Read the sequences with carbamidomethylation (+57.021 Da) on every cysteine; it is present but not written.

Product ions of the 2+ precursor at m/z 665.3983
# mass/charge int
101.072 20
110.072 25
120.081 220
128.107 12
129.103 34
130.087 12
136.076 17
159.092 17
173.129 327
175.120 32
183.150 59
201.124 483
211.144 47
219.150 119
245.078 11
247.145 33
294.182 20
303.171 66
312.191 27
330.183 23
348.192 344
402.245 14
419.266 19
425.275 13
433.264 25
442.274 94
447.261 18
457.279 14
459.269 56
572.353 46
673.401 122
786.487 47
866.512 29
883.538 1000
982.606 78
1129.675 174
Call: TVFVPLTIGGGIR (confidence 99%)
Chemical formula: C62H104N16O16
Matched intensity: 94%
Protein match: Imidazole glycerol phosphate synthase hisHF (FUG_LOCUS179030, A0A2H3GXZ0)
Organism: Gibberella zeae
Fragment ions: 175.120 is y1+, 402.245 is y4+, 459.269 is y5+, 572.353 is y6+, 673.401 is y7+, 786.487 is y8+, 883.538 is y9+, 442.274 is y9++, 982.606 is y10+, 1129.675 is y11+, 201.124 is b2+, 348.192 is b3+, 447.261 is b4+, 866.512 is y9-NH3+, 433.264 is y9-H2O++, 330.183 is b3-H2O+, 173.129 is a2+, 419.266 is a4+, 183.150 is internal PL-CO, 211.144 is internal PL, 219.150 is internal VF-CO, 247.145 is internal VF, 294.182 is internal PLT-H2O, 312.191 is internal PLT, 425.275 is internal PLTI, 457.279 is internal FVPL, 120.081 is imm F

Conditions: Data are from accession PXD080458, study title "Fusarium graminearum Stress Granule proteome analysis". Sample source (organism): Fusarium graminearum. The sample: extract: stress granule-enriched fraction. The sample was digested using trypsin. The mass spectrometer used for acquisition was Q Exactive.